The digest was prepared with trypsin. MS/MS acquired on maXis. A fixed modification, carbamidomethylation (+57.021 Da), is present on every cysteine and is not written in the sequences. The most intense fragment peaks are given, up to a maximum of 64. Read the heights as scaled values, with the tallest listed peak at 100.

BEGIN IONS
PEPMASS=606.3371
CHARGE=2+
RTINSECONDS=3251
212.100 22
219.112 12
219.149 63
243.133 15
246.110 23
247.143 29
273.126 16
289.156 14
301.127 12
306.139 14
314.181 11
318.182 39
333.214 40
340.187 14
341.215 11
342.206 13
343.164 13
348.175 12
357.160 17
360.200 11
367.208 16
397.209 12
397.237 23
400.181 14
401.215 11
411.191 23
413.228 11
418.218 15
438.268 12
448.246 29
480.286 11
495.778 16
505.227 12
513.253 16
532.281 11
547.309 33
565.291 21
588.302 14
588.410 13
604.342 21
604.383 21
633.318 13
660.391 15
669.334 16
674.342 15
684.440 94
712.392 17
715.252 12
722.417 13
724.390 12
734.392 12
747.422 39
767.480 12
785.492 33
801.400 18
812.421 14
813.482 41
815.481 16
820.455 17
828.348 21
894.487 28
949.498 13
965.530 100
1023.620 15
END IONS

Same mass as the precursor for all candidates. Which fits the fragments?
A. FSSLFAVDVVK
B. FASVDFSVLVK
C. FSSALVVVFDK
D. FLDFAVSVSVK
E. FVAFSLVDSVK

(E)

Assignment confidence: very strong
Annotation: 333.214 [y3]; 448.246 [y4]; 547.309 [y5]; 660.391 [y6]; 747.422 [y7]; 894.487 [y8]; 965.530 [y9]; 247.143 [b2]; 318.182 [b3]; 219.149 [a2]